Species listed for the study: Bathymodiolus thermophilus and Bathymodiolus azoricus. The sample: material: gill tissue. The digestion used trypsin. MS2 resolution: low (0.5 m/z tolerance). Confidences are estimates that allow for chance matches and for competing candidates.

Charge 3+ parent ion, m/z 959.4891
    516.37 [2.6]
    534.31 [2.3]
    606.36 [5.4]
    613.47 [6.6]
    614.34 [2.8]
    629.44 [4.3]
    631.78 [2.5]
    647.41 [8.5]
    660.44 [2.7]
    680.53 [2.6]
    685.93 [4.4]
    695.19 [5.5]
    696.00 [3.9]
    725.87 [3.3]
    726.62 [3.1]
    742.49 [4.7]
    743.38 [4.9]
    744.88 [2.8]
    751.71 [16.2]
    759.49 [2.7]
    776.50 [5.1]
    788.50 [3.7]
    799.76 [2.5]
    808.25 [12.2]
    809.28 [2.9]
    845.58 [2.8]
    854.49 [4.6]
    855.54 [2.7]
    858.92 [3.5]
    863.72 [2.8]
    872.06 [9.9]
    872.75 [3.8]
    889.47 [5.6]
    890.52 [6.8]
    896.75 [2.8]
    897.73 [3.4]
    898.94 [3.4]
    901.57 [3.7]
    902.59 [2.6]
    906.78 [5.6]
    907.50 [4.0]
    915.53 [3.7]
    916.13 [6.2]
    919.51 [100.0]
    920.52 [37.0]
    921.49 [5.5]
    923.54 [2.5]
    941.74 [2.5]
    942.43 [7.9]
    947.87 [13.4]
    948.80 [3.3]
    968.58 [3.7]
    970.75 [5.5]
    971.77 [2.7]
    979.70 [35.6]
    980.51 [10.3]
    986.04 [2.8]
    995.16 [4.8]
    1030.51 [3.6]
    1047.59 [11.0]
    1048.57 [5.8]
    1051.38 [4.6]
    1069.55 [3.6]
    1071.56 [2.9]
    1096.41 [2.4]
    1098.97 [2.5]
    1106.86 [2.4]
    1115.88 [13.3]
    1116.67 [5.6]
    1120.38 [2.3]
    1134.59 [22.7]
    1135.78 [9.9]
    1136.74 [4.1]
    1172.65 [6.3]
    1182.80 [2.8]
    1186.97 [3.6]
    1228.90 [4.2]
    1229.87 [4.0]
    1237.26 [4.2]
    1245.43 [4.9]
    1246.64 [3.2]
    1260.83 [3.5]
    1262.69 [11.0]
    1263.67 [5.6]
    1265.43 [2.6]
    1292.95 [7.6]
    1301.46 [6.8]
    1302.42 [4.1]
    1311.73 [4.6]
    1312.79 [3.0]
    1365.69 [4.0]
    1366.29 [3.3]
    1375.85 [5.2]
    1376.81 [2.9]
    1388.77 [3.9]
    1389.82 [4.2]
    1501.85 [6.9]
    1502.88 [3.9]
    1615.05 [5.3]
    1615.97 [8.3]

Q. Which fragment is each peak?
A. 606.36 is y6, 919.51 is y9 +PSE, 1047.59 is y10 +Q, 1134.59 is y11 +S, 1262.69 is y12 +Q, 1115.88 is y20(2+), 534.31 is b4, 647.41 is b5 +I, 776.50 is b6 +E, 889.47 is b7 +I, 1388.77 is b11, 1501.85 is b12 +I, 751.71 is b12(2+), 808.25 is b13(2+) +I, 872.06 is b14(2+) +Q, 915.53 is b15(2+) +S, 979.70 is b16(2+) +Q, 1030.51 is y10-NH3, 920.52 is y9+i, 1048.57 is y10+i, 1135.78 is y11+i, 1263.67 is y12+i, 1389.82 is b11+i, 1502.88 is b12+i

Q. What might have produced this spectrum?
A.
1) EYQLIEIKDQQIIQSQPSETTGAEK, very high, 99%